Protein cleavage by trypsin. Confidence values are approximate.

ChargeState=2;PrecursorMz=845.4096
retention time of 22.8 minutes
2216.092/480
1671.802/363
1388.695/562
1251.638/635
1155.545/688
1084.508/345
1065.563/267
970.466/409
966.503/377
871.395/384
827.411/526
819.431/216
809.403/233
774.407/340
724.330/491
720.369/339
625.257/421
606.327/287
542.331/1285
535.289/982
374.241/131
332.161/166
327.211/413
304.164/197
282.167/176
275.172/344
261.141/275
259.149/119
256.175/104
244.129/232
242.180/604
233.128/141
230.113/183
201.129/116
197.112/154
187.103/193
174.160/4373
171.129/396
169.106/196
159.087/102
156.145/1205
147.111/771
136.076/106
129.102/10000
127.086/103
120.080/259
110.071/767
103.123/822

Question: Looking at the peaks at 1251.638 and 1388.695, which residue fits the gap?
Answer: Observed difference: 137.057. Matching residue: histidine (H). Residue mass: 137.059.

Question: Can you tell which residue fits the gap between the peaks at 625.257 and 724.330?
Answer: A gap of 99.073 fits valine (V), residue mass 99.068.

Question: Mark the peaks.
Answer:
m/z 147.111: y1 +K
m/z 275.172: y3 +AG
m/z 535.289: y5 +PY
m/z 606.327: y6 +A
m/z 720.369: y7 +N
m/z 819.431: y8 +V
m/z 966.503: y9 +F
m/z 1065.563: y10 +V
m/z 1251.638: y12 +GE
m/z 1388.695: y13 +H
m/z 625.257: b6
m/z 724.330: b7 +V
m/z 871.395: b8 +F
m/z 970.466: b9 +V
m/z 1084.508: b10 +N
m/z 1155.545: b11 +A
m/z 129.102: y1-H2O
m/z 332.161: internal APY
m/z 110.071: Imm-H
m/z 120.080: Imm-F
m/z 136.076: Imm-Y

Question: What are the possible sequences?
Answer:
1) DVSHGEVFVNAPYAGK - 90%

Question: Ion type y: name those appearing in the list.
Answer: y1, y3, y5, y6, y7, y8, y9, y10, y12 and y13.

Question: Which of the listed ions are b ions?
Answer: b6, b7, b8, b9, b10 and b11.